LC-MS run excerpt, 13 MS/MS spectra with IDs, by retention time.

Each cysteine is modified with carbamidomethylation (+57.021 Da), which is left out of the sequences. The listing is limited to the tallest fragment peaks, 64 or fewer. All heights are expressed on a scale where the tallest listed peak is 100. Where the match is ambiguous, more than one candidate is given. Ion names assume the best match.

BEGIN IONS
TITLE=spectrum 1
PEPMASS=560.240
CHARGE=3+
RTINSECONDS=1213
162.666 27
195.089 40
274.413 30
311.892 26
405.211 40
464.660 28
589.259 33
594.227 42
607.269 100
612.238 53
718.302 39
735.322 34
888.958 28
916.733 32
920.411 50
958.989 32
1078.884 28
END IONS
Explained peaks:
405.211  y4
607.269  y6 +SD
735.322  y7 +Q
920.411  y9 +NA
195.089  b2 +GH
612.238  b6
589.259  y6-18
718.302  y7-17
594.227  b6-18
Suggested sequence: GHSENSFNAQSDGNSK, 0.90
Modified residues: none
Monoisotopic mass: 1677.6979 Da
Explained intensity: 65%
Source protein: Cysteine-rich surface protein (EHI_058920, C4MAD9)
Residues: 271-286
Order not shown by the fragments: G1-H2, S3-S6, N8-A9, S11-D12, G13-K16

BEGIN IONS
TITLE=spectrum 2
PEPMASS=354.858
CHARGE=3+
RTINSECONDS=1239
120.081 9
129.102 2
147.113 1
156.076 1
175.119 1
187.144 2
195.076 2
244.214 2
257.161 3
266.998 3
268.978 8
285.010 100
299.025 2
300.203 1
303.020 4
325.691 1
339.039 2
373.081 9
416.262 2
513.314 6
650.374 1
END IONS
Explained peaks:
175.119  y1 +R
416.262  y4 +GAL
513.314  y5 +P
257.161  y5^2+
650.374  y6 +H
325.691  y6^2+
120.081  F immonium
Suggested sequence: FQHHPGALR, 0.90
Modified residues: none
Monoisotopic mass: 1061.5519 Da
Explained intensity: 14%
Source protein: Serine/threonine-protein phosphatase (EHI_146350, C4M9C2)
Residues: 485-493
Order not shown by the fragments: F1-H3, G6-L8

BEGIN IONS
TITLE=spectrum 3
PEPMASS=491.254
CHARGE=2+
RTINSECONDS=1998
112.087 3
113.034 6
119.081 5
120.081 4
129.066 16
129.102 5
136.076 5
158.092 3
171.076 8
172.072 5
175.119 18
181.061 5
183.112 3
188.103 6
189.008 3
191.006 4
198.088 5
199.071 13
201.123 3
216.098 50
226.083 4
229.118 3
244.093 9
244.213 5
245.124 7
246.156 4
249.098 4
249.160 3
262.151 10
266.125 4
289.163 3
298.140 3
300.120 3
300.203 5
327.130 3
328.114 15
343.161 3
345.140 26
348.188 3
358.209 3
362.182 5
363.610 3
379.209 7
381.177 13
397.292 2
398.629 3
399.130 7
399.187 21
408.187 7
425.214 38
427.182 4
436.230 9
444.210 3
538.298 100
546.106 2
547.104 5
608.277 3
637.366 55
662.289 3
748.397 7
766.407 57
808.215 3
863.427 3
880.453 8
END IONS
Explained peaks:
175.119  y1 +R
262.151  y2 +S
425.214  y3 +Y
538.298  y4 +I
637.366  y5 +V
766.407  y6 +E
880.453  y7 +N
216.098  b2 +TN
345.140  b3 +E
444.210  b4 +V
158.092  y1-17
245.124  y2-17
408.187  y3-17
748.397  y6-18
863.427  y7-17
198.088  b2-18
199.071  b2-17
327.130  b3-18
328.114  b3-17
427.182  b4-17
188.103  a2
201.123  internal-EV-28
226.083  internal-NE-18
229.118  internal-EV
244.093  internal-NE
343.161  internal-NEV
112.087  R-17 immonium
136.076  Y immonium
Suggested sequence: TNEVIYSR, 0.99
Modified residues: none
Monoisotopic mass: 980.4927 Da
Explained intensity: 71%
Order not shown by the fragments: none

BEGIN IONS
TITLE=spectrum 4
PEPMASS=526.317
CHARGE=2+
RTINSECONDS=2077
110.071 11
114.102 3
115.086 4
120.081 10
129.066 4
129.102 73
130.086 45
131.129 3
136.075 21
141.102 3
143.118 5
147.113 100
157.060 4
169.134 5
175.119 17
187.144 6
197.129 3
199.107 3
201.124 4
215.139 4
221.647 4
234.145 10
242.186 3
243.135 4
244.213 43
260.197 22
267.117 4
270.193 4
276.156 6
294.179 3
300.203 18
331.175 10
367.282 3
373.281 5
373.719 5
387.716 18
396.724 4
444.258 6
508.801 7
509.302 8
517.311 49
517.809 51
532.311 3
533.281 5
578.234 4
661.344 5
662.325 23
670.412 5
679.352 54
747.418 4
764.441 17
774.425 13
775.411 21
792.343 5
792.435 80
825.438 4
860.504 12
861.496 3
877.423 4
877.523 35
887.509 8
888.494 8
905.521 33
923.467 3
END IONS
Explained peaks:
147.113  y1 +K
260.197  y2 +I
373.281  y3 +L
670.412  y6 +PAE
679.352  b6
792.435  b7 +L
396.724  b7^2+
905.521  b8 +I
129.102  y1-18
130.086  y1-17
242.186  y2-18
533.281  b5-17
661.344  b6-18
662.325  b6-17
331.175  b6-18^2+
774.425  b7-18
775.411  b7-17
387.716  b7-18^2+
887.509  b8-18
888.494  b8-17
444.258  b8-18^2+
764.441  a7
877.523  a8
517.311  precursor-18^2+
215.139  internal-EL-28
243.135  internal-EL
517.809  precursor-18^2+ iso1
Suggested sequence: QPRPAELIK, 0.99
Modified residues: none
Monoisotopic mass: 1050.6186 Da
Explained intensity: 73%
Order not shown by the fragments: Q1-R3, P4-E6

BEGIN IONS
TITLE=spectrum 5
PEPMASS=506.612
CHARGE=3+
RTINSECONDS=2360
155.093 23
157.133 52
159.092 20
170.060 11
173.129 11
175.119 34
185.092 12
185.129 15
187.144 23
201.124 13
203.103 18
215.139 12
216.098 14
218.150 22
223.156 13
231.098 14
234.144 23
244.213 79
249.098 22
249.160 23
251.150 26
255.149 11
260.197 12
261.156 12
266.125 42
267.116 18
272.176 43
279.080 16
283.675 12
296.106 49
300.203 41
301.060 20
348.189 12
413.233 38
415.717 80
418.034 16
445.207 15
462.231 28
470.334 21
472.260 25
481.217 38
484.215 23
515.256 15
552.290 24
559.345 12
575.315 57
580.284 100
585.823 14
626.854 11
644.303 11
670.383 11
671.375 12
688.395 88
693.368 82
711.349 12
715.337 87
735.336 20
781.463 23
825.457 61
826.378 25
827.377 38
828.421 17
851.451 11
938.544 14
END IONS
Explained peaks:
234.144  y2 +SK
348.189  y3 +N
462.231  y4 +N
575.315  y5 +I
688.395  y6 +L
825.457  y7 +H
413.233  y7^2+
938.544  y8 +I
626.854  y11^2+ +TNV
266.125  b2 +HQ
481.217  b4 +TN
580.284  b5 +V
693.368  b6 +I
415.717  b7^2+ +H
472.260  b8^2+ +L
585.823  b10^2+ +IN
445.207  y4-17
670.383  y6-18
671.375  y6-17
249.098  b2-17
552.290  a5
216.098  internal-TN
223.156  internal-IH-28
251.150  internal-IH
Suggested sequence: HQTNVIHLINNSK, 0.99
Modified residues: none
Monoisotopic mass: 1516.8110 Da
Explained intensity: 47%
Source protein: COP9 signalosome complex subunit 1, putative (EHI_182890, A0A8U0WPD1)
Residues: 232-244
Order not shown by the fragments: H1-Q2, T3-N4, S12-K13

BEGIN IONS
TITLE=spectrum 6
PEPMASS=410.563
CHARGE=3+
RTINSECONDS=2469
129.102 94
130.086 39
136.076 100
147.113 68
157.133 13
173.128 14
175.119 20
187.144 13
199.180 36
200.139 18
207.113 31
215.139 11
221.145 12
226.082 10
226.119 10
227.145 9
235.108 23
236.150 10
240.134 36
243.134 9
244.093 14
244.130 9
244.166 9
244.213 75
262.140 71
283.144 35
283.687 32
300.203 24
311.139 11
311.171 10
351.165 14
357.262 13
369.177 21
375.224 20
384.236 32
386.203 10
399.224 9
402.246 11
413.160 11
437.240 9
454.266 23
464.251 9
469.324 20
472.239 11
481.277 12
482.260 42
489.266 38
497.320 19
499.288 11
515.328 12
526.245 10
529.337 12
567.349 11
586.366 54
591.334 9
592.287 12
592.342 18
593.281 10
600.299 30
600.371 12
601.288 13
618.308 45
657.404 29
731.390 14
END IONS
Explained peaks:
147.113  y1 +K
262.140  y2 +D
375.224  y3 +I
489.266  y4 +N
618.308  y5 +E
731.390  y6 +L
386.203  b3 +QKE
499.288  b4 +L
129.102  y1-18
130.086  y1-17
244.130  y2-18
472.239  y4-17
600.299  y5-18
601.288  y5-17
240.134  b2-17
369.177  b3-17
481.277  b4-18
482.260  b4-17
Suggested sequence: QKELLENIDK, 0.99
Modified residues: none
Monoisotopic mass: 1228.6663 Da
Explained intensity: 39%
Source protein: Uncharacterized protein (EHI_025370, C4M324)
Residues: 117-126
Order not shown by the fragments: Q1-E3
Probably co-isolated: YAAILNR/2 at m/z 410.74, with y1 175.119, b2 235.108, y3 402.246, y4 515.328, y5 586.366, y6 657.404

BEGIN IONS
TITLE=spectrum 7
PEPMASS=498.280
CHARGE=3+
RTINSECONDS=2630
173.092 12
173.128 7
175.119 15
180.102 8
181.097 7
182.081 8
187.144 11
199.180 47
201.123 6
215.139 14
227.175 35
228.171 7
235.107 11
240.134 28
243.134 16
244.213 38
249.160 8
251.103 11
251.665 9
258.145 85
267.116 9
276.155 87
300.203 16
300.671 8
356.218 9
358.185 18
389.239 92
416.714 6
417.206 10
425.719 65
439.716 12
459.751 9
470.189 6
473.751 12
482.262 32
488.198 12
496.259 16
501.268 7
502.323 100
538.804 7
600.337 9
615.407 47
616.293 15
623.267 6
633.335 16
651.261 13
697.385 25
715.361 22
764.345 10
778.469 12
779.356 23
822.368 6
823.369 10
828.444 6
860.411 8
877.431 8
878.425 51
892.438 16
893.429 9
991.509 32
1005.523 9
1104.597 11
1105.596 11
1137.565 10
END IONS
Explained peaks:
276.155  y2 +EK
389.239  y3 +I
502.323  y4 +I
251.665  y4^2+
615.407  y5 +L
778.469  y6 +Y
1137.565  y9 +EDD
633.335  y10^2+ +K
697.385  y11^2+ +K
228.171  b2 +VK
600.337  b5 +KED
300.671  b5^2+
715.361  b6 +D
358.185  b6^2+
878.425  b7 +Y
439.716  b7^2+
991.509  b8 +L
496.259  b8^2+
1104.597  b9 +I
258.145  y2-18
860.411  b7-18
199.180  internal-LI-28
215.139  internal-IE-28
227.175  internal-LI
243.134  internal-IE
356.218  internal-IIE
488.198  internal-KEDD
501.268  internal-KKED
1105.596  b9 iso1
Suggested sequence: VKKEDDYLIIEK, 0.99
Modified residues: none
Monoisotopic mass: 1491.8185 Da
Explained intensity: 64%
Source protein: Cleavage and polyadenylation specificity factor subunit, putative (EHI_106110, C4M386)
Residues: 517-528
Order not shown by the fragments: E4-D5, E11-K12

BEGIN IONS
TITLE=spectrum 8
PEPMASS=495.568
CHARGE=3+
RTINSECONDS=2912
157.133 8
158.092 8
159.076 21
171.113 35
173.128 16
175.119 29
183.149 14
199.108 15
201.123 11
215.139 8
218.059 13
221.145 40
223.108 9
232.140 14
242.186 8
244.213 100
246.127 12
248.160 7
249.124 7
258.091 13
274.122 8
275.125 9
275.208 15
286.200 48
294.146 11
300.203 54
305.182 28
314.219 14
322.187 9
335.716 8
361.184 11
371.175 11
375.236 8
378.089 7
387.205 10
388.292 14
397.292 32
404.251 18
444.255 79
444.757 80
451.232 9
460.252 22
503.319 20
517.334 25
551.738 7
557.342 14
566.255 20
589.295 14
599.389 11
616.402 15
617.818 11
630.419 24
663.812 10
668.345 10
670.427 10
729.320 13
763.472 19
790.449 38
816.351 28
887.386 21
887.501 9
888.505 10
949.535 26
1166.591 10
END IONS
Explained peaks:
275.208  y2 +KK
388.292  y3 +L
503.319  y4 +D
616.402  y5 +L
763.472  y6 +F
949.535  y8 +GE
1166.591  y10 +GC
663.812  y11^2+ +C
159.076  b2 +AS
Suggested sequence: ASCGCGEFLDLKK, 0.90
Modified residues: only the fixed ones
Monoisotopic mass: 1483.6799 Da
Explained intensity: 12%
Source protein: 4-alpha-glucanotransferase (EHI_148560, C4LT26)
Residues: 264-276
Order not shown by the fragments: A1-S2, G4-C5, G6-E7
Probably co-isolated: TPCLLVGTK/2 at m/z 494.78, with b2 199.108, y2 248.160, y3 305.182, y4 404.251, y5 517.334, y6 630.419, y7 790.449, y8 887.501

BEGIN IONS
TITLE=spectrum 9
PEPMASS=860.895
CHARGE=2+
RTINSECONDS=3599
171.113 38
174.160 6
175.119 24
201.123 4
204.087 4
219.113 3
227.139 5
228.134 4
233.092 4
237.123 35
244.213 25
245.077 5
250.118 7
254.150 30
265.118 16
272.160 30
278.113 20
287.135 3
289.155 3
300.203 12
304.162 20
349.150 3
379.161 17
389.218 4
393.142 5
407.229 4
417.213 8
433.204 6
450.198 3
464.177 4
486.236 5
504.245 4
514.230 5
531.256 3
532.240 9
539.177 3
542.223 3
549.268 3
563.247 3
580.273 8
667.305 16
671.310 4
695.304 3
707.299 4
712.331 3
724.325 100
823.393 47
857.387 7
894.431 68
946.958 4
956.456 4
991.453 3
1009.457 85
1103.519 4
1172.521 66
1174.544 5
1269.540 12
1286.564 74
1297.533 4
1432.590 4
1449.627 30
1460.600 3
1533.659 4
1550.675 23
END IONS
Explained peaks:
175.119  y1 +R
304.162  y2 +E
433.204  y3 +E
580.273  y4 +F
667.305  y5 +S
724.325  y6 +G
823.393  y7 +V
894.431  y8 +A
1009.457  y9 +D
1172.521  y10 +Y
1286.564  y11 +N
1449.627  y12 +Y
1550.675  y13 +T
171.113  b2 +AV
272.160  b3 +T
549.268  b5 +YN
712.331  b6 +Y
287.135  y2-17
563.247  y4-17
707.299  y6-17
991.453  y9-18
1269.540  y11-17
1432.590  y12-17
1533.659  y13-17
254.150  b3-18
417.213  b4-18
531.256  b5-18
532.240  b5-17
695.304  b6-17
201.123  internal-VT
228.134  internal-AVG
237.123  internal-TY-28
250.118  internal-YN-28
265.118  internal-TY
278.113  internal-YN
379.161  internal-TYN
393.142  internal-NYD
464.177  internal-NYDA
542.223  internal-TYNY
Suggested sequence: AVTYNYDAVGSFEER, 0.99
Modified residues: none
Monoisotopic mass: 1719.7740 Da
Explained intensity: 87%
Source protein: Proteasome beta subunit, putative (EHI_174670, C4LZL2)
Residues: 138-152
Order not shown by the fragments: A1-V2

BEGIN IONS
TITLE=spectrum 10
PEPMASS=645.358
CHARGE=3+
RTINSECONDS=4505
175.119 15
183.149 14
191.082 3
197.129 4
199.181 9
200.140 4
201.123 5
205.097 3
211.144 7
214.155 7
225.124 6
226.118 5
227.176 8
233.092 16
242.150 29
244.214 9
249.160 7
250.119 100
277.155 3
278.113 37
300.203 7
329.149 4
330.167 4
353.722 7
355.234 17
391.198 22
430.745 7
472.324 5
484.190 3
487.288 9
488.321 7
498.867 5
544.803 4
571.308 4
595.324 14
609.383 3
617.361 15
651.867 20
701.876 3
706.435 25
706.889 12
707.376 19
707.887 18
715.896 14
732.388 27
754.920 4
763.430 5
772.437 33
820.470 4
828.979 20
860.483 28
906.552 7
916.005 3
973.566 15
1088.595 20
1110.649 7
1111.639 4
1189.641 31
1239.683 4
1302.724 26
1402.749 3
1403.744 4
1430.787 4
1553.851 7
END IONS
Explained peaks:
175.119  y1 +R
488.321  y4 +SLI
617.361  y5 +E
732.388  y6 +D
860.483  y7 +K
430.745  y7^2+
973.566  y8 +I
487.288  y8^2+
1088.595  y9 +D
544.803  y9^2+
1189.641  y10 +T
595.324  y10^2+
1302.724  y11 +L
651.867  y11^2+
1430.787  y12 +Q
715.896  y12^2+
772.437  y13^2+ +L
828.979  y14^2+ +I
278.113  b2 +NY
391.198  b3 +I
706.889  y12-18^2+
707.376  y12-17^2+
763.430  y13-18^2+
820.470  y14-17^2+
250.119  a2
199.181  internal-IL-28
201.123  internal-SL
214.155  internal-LQ-28
227.176  internal-IL
242.150  internal-LQ
249.160  internal-YI-28
277.155  internal-YI
330.167  internal-LTD
355.234  internal-ILQ
Suggested sequence: NYILQLTDIKDESLIR, 0.99
Modified residues: none
Monoisotopic mass: 1933.0520 Da
Explained intensity: 75%
Source protein: Uncharacterized protein (EHI_013190, C4LX85)
Residues: 386-401
Order not shown by the fragments: N1-Y2, S13-I15

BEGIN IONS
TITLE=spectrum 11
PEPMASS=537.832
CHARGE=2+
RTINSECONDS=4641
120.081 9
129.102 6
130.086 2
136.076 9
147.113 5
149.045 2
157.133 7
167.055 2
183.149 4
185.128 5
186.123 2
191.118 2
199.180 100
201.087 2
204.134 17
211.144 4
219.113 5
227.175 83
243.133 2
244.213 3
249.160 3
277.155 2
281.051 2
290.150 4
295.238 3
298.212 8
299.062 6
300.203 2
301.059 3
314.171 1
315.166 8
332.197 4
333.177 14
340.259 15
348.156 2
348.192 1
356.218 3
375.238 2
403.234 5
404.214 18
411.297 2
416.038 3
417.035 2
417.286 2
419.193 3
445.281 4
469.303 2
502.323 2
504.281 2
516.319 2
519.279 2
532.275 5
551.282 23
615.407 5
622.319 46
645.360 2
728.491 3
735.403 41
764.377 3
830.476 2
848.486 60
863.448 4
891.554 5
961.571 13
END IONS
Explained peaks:
147.113  y1 +K
204.134  y2 +G
333.177  y3 +E
404.214  y4 +A
551.282  y5 +F
622.319  y6 +A
735.403  y7 +L
848.486  y8 +L
961.571  y9 +L
227.175  b2 +IL
340.259  b3 +L
129.102  y1-18
130.086  y1-17
186.123  y2-18
315.166  y3-18
830.476  y8-18
199.180  a2
157.133  internal-LA-28
185.128  internal-LA
191.118  internal-AF-28
201.087  internal-AE
219.113  internal-AF
290.150  internal-AFA
298.212  internal-LLA
332.197  internal-LAF
348.156  internal-FAE
403.234  internal-LAFA
411.297  internal-LLLA
419.193  internal-AFAE
445.281  internal-LLAF
120.081  F immonium
Suggested sequence: ILLLAFAEGK, 0.99
Modified residues: none
Monoisotopic mass: 1073.6485 Da
Explained intensity: 84%
Source protein: Glucosamine-6-phosphate isomerase, putative (EHI_174640, C4LZK9)
Residues: 219-228
Order not shown by the fragments: none

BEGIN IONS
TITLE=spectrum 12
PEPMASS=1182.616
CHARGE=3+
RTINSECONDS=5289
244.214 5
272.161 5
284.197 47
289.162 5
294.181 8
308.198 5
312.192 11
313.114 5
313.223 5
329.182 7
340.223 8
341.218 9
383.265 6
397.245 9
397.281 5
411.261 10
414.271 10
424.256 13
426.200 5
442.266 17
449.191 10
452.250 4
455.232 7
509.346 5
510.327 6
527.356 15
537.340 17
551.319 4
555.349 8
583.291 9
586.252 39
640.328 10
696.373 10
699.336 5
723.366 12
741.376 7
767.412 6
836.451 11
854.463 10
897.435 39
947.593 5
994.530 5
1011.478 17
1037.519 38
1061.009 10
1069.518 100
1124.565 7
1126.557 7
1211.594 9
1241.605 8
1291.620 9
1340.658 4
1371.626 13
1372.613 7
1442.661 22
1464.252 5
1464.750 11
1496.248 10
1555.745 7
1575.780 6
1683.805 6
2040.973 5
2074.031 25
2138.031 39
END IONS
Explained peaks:
289.162  y2 +NR
449.191  y3 +C
586.252  y4 +H
699.336  y5 +I
897.435  y7 +PT
1011.478  y8 +N
1124.565  y9 +L
1211.594  y10 +S
1371.626  y11 +C
1442.661  y12 +A
1555.745  y13 +I
1683.805  y14 +Q
2040.973  y17 +PIM[Oxidation]
2138.031  y18 +P
1069.518  y18^2+
1340.658  y23^2+
1496.248  y26^2+ +PTL
284.197  b3 +GLL
397.281  b4 +L
555.349  b6 +GT
2074.031  y18-64
1037.519  y18-64^2+
1061.009  y18-17^2+
1464.252  y26-64^2+
537.340  b6-18
947.593  b10-18
527.356  a6
272.161  internal-LGT
294.181  internal-PTL-18
308.198  internal-IPP
312.192  internal-PTL
411.261  internal-PTLV
455.232  internal-PPIM[Oxidation]
583.291  internal-PPIM[Oxidation]Q
640.328  internal-PTLVND
696.373  internal-PPIM[Oxidation]QI
1464.750  y26-64^2+ iso1
Suggested sequence: GLLLGTPTLVNDTIPPIM[Oxidation]QIACSLNPTIHCNR, 0.99
Modified residues: oxidation on M18
Monoisotopic mass: 3544.8204 Da
Explained intensity: 74%
Source protein: Type A flavoprotein, putative (EHI_096710, B1N2F9)
Residues: 314-345
Order not shown by the fragments: G1-L3, G5-T6, P7-L9, V10-I14, P16-M18, P26-T27, N31-R32

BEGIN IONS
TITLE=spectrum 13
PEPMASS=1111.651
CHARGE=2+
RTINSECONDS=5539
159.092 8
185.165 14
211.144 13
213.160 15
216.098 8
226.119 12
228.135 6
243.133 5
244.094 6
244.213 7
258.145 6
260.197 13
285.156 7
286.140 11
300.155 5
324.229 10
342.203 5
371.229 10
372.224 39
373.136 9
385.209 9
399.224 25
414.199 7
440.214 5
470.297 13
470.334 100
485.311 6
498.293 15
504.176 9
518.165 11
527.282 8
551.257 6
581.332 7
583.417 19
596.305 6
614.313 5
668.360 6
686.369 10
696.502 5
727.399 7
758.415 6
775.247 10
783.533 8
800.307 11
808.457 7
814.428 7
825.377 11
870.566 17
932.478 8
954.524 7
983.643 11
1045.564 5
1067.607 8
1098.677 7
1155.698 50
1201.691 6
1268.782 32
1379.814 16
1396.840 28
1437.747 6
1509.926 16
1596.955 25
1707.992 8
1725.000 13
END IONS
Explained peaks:
260.197  y2 +LK
470.334  y4 +PL
583.417  y5 +L
696.502  y6 +L
783.533  y7 +S
870.566  y8 +S
983.643  y9 +I
1098.677  y10 +D
1155.698  y11 +G
1268.782  y12 +L
1396.840  y13 +Q
1509.926  y14 +L
1596.955  y15 +S
1725.000  y16 +Q
213.160  b2 +VL
342.203  b3 +E
399.224  b4 +G
498.293  b5 +V
954.524  b9
1067.607  b10 +L
1379.814  y13-17
1707.992  y16-17
808.457  b8-18
185.165  a2
371.229  a4
470.297  a5
211.144  internal-LP
216.098  internal-QS
228.135  internal-VQ
243.133  internal-LE
285.156  internal-GVQ
286.140  internal-EGV
300.155  internal-LEG
324.229  internal-LLP
414.199  internal-EGVQ
Suggested sequence: VLEGVQSLQLGDISSLLPLLK, 0.99
Modified residues: none
Monoisotopic mass: 2221.2933 Da
Explained intensity: 69%
Source protein: Proteasome regulatory subunit, putative (EHI_200220, C4M7M7)
Residues: 64-84
Order not shown by the fragments: V1-L2, P18-L19, L20-K21

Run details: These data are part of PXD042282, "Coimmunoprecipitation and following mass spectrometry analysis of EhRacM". Taxon: Entamoeba histolytica HM-1:IMSS. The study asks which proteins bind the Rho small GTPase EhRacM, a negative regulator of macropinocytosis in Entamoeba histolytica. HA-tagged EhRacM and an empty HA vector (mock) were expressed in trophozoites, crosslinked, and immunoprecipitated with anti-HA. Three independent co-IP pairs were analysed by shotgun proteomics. The sample: strain: HM-1:IMSS; material: trophozoites; genotype: empty vector (pEhEx-HA mock); treatment: DSP crosslinking; medium: BIS medium; extract: anti-HA co-immunoprecipitation eluate. Enzyme: trypsin. Data were collected on Orbitrap Fusion Lumos.